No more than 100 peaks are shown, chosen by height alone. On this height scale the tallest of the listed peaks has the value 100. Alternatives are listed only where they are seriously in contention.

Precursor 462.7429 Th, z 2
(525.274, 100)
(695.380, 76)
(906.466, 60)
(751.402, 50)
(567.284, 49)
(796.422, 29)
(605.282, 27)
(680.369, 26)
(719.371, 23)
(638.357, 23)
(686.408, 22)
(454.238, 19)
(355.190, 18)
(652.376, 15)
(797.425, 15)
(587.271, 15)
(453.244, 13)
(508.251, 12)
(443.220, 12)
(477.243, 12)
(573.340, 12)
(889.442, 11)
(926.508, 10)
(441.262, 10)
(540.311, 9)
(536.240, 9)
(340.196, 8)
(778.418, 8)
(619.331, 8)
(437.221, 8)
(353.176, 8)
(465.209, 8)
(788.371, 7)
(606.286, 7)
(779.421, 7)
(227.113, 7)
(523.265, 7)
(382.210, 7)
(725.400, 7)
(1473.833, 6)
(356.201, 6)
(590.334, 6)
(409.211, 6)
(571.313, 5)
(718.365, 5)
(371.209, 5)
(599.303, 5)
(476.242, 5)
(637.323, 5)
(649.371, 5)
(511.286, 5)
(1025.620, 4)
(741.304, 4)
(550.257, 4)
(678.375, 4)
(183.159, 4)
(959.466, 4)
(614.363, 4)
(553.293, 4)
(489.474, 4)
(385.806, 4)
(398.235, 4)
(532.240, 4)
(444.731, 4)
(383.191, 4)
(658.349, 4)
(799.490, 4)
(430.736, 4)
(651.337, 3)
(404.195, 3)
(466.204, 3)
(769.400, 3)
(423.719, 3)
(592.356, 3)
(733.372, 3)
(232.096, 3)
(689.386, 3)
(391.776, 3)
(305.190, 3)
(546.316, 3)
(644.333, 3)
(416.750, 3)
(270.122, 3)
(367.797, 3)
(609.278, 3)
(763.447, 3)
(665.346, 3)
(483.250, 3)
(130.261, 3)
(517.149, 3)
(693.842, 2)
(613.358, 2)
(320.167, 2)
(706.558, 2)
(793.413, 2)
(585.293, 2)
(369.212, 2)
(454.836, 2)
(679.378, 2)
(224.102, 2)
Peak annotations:
227.113 y2
340.196 y3
382.210 b4-H2O
383.191 b4-NH3
453.244 b5-H2O
454.238 y4
508.251 y5-NH3
525.274 y5
567.284 b6-H2O
585.293 b6
638.357 y6
680.369 b7-H2O
695.380 y7
751.402 b8-H2O
778.418 y8-H2O
779.421 y8-H2O 13C
796.422 y8
797.425 y8 13C
Assignment: QTGLANLAH
Certainty: confident
Elemental formula: C39H65N13O13
Monoisotopic mass: 923.4825 Da
Bond coverage: 7 of 8
Species: Periconia digitata
Precursor neutral mass: 923.471 Da
Stretches of unproven order: A8-H9

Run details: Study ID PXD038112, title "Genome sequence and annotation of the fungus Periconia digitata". The material is from Periconia digitata. The sample: strain: Y3 (CNCM I-4278); material: mycelium. enzyme=trypsin. The peptides were measured on timsTOF Pro.